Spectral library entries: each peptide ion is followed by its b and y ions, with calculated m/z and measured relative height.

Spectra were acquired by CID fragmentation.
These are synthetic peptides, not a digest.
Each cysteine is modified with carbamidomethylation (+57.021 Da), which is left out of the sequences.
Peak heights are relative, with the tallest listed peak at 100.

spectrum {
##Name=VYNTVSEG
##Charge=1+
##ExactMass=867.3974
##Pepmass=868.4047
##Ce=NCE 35
peak 292.114 / 1 y3
peak 377.182 / 11 b3
peak 478.230 / 15 b4
peak 492.230 / 5 y5
peak 577.298 / 100 b5
peak 606.273 / 9 y6
peak 664.330 / 18 b6
peak 793.373 / 45 b7
}

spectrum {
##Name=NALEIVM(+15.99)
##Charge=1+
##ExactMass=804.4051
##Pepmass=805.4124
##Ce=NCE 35
peak 265.122 / 5 y2
peak 299.171 / 7 b3
peak 378.206 / 14 y3
peak 428.214 / 29 b4
peak 507.248 / 10 y4
peak 541.298 / 61 b5
peak 620.332 / 17 y5
peak 640.366 / 100 b6
peak 691.370 / 3 y6
}

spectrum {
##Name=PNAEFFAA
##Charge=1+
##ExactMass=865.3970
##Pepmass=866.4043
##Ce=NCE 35
peak 283.140 / 7 b3
peak 412.183 / 22 b4
peak 559.251 / 34 b5
peak 584.271 / 2 y5
peak 655.309 / 3 y6
peak 706.320 / 91 b6
peak 777.357 / 100 b7
}